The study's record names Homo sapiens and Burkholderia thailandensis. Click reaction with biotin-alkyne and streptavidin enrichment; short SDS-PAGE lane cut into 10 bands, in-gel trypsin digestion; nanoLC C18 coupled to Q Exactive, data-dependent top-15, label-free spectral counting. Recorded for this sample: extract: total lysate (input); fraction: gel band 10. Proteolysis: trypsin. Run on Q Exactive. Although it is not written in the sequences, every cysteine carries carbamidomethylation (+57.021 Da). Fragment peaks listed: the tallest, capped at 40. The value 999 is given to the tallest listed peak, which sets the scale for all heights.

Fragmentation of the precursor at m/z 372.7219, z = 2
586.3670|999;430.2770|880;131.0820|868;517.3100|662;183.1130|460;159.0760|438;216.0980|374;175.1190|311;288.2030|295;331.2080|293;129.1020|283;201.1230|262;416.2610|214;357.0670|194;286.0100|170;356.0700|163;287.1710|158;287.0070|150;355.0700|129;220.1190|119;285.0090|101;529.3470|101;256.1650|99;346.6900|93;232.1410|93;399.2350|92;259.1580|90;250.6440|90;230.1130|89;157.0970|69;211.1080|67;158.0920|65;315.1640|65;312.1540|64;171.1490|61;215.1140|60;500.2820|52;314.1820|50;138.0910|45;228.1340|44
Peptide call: SAGVVVGR (99%)
Formula: C31H57N11O10
Mass error: +0.3 ppm
Matched intensity: 59%
Bond coverage: 6 of 7
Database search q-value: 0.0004
From protein: Mce related family protein (C7S16_3989, A0AAW9D3J0)
Peak labels:
mz,ion
129.1020,GV-28 internal
131.0820,a2
157.0970,GV internal
158.0920,y1-17
159.0760,b2
175.1190,y1
215.1140,y2-17
216.0980,b3
228.1340,AGV internal
232.1410,y2
256.1650,GVV internal
287.1710,a4
314.1820,y3-17
315.1640,b4
331.2080,y3
430.2770,y4
529.3470,y5
586.3670,y6